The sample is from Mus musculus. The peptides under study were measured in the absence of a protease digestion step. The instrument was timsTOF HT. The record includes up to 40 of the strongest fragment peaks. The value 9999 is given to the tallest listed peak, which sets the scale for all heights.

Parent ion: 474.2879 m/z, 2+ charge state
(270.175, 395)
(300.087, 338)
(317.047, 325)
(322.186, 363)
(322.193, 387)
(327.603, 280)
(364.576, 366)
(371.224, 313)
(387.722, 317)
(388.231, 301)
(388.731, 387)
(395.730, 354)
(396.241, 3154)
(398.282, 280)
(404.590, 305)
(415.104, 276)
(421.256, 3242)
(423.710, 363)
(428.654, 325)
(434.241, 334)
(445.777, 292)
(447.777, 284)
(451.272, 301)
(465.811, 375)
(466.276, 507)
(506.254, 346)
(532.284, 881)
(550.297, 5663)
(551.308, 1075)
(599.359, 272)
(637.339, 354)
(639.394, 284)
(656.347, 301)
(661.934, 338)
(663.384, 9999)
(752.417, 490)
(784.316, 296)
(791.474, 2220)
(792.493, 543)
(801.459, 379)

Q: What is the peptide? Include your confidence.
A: GVKLEVFR (prob. 0.99)

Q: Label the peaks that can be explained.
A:
- 322.186: y2
- 396.241: y6 2+
- 398.282: b4
- 421.256: y3
- 445.777: y7 2+
- 532.284: y4-H2O
- 550.297: y4
- 663.384: y5
- 791.474: y6

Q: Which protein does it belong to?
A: Protein PET100 homolog, mitochondrial (Pet100, P0DJE0), residues 2 to 9.

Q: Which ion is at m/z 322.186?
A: Identity of m/z 322.186: y2 - the last 2 residues (FR), charge 1+.